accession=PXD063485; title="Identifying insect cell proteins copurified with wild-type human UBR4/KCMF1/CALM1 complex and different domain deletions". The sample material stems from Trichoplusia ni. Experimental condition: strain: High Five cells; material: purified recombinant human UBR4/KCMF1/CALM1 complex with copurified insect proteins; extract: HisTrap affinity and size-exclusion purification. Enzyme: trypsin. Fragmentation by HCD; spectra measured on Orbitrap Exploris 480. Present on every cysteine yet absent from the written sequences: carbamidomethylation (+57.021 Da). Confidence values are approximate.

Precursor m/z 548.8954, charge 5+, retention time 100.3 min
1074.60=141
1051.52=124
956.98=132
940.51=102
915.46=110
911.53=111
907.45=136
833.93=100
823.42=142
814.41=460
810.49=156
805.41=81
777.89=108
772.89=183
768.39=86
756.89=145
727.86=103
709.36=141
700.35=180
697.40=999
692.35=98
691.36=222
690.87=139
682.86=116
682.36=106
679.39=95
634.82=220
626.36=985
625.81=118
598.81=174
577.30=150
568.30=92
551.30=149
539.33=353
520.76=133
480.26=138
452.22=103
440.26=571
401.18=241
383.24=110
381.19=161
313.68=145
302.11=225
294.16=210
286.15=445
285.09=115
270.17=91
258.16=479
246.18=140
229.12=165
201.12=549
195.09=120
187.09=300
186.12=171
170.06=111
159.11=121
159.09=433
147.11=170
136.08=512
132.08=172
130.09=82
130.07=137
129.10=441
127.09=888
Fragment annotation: 697.40 y(7), 626.36 y(6), 440.26 y(4), 201.12 DI-CO internal, 136.08 imm(Y), 258.16 a(2), 286.15 b(2), 129.10 y(1)-H2O, 159.09 imm(W), 539.33 y(5), 401.18 b(3), 302.11 WD internal, 294.16 VGH internal, 186.12 GK internal, 147.11 y(1), 229.12 DI internal, 381.19 SVGH internal, 810.49 y(8), 313.68 y(6)++, 1074.60 y(10), 246.18 y(2), 956.98 b(16)-H2O++, 195.09 GH internal, 911.53 y(9), 383.24 y(3), 915.46 b(15)++, 833.93 b(14)++, 679.39 y(7)-H2O, 270.17 y(5)++, 768.39 b(13)-H2O++, 130.09 y(1)-NH3
Rank 1: VWDIYGKPNLEHTIYTIASVGHVK
ID confidence: 0.99
Formula: C128H194N32O35
Calculated monoisotopic mass: 2739.4384 Da
Error: +0.8 ppm
Explained intensity: 60%
Order not shown by the fragments: V1-W2, I4-I14